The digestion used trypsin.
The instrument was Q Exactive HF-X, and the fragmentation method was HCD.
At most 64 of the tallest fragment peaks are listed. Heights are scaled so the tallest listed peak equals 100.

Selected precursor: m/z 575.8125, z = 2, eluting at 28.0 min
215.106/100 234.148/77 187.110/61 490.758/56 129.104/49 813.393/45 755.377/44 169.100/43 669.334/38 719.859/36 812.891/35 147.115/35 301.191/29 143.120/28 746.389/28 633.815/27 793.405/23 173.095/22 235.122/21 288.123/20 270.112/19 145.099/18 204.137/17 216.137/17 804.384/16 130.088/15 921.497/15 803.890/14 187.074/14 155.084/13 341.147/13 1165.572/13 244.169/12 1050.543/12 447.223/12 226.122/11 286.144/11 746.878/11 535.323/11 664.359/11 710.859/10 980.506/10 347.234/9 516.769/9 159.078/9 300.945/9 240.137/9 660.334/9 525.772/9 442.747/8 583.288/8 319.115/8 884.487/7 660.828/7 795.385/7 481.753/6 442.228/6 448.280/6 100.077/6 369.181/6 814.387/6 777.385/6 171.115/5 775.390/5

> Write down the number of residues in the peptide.
Number of residues: 10.

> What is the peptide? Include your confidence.
GIPHHYLEGK 0.99

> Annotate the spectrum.
y1-H2O+ at 129.10, y1-NH3+ at 130.09, a2+ at 143.12, y1+ at 147.12, b2+ at 171.12, y2-NH3+ at 187.11, y2+ at 204.14, y7++ at 442.23, y8-H2O++ at 481.75, y8++ at 490.76, y6+ at 746.39, y8+ at 980.51

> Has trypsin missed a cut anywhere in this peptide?
No missed cleavages.